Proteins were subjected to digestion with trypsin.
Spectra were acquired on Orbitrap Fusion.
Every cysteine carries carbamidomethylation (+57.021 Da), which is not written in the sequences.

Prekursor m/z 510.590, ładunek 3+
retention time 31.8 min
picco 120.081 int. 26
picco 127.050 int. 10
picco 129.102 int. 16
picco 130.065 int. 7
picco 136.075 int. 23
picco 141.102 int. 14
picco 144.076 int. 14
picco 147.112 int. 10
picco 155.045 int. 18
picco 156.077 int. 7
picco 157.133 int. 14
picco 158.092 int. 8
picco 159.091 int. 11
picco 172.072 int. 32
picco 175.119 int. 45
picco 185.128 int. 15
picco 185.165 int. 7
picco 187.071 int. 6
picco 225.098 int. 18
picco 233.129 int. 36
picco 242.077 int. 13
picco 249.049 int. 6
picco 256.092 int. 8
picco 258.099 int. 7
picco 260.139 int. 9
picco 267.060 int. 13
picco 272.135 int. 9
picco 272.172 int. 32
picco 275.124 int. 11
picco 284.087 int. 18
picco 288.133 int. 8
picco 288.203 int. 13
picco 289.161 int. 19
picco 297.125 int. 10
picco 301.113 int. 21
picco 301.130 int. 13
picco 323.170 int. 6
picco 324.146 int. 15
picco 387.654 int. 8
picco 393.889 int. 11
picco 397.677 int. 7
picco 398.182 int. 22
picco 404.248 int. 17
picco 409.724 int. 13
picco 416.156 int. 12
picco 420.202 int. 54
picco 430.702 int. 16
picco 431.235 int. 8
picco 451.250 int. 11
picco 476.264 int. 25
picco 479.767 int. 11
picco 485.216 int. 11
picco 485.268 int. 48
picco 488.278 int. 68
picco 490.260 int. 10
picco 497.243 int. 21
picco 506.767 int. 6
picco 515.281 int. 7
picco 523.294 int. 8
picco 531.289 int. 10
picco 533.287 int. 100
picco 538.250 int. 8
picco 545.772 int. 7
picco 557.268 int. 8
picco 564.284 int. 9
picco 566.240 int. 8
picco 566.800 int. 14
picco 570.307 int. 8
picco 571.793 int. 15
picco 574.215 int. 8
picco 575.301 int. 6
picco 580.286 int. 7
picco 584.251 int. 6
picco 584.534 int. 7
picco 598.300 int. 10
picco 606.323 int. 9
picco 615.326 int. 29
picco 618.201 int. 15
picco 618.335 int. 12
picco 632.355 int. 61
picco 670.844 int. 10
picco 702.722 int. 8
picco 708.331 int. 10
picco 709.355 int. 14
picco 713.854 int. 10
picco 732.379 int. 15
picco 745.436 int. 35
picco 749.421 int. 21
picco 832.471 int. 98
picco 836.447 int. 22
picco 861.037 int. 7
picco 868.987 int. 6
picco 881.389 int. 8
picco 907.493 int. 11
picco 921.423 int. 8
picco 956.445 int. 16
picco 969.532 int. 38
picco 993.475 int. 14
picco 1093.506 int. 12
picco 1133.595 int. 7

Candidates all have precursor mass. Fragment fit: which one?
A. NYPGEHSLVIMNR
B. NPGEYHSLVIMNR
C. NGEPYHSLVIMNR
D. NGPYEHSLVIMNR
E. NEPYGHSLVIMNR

C, NGEPYHSLVIMNR. b and y ions that find a matching peak: 9 for A, 10 for B, 13 for C, 10 for D and 9 for E.

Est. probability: 99%
Explained peaks:
mz,ion
175.119,y1
289.161,y2
420.202,y3
533.287,y4
632.355,y5
745.436,y6
832.471,y7
969.532,y8
485.268,y8(2+)
566.800,y9(2+)
615.326,y10(2+)
172.072,b2
301.113,b3
158.092,y1-17
272.135,y2-17
476.264,y8-18(2+)
606.323,y10-18(2+)
670.844,y11-18(2+)
155.045,b2-17
284.087,b3-17
144.076,a2
187.071,internal GE
225.098,internal HS
301.130,internal YH
398.182,internal PYH
485.216,internal PYHS
598.300,internal PYHSL
136.075,immonium Y